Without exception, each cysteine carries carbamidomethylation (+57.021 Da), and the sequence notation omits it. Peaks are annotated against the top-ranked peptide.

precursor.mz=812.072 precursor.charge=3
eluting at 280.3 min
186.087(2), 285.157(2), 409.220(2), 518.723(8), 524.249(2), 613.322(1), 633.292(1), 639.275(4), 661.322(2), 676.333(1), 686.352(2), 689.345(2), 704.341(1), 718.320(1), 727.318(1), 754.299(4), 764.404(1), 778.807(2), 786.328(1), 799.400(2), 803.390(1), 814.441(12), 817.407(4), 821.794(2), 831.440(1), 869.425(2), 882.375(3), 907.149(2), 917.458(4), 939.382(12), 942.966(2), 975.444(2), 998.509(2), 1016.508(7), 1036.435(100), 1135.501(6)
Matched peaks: {"409.220": "y3", "524.249": "y4", "639.275": "y5", "754.299": "y6", "939.382": "y8", "1036.435": "y9", "518.723": "y9²⁺", "1135.501": "y10", "186.087": "b2", "285.157": "b3", "1016.508": "b10", "998.509": "b10-H2O"}
First choice: GQVVGVFDDVLAVVPGQDDDSFR
Certainty: 99%
PTMs: none | Elemental formula: C107H164N28O37 | Calculated mass: 2433.1812 Da | Matched intensity: 75% | Organism: Toxoplasma gondii | Observed mass: 2433.194 Da | Order not fixed by the main ion series: G1-Q2, V4-V10, L11-V13, G16-Q17, S21-R23

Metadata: Organisms in this study: Homo sapiens and Toxoplasma gondii RH. The enzyme used for digestion was trypsin. Run on Q Exactive HF.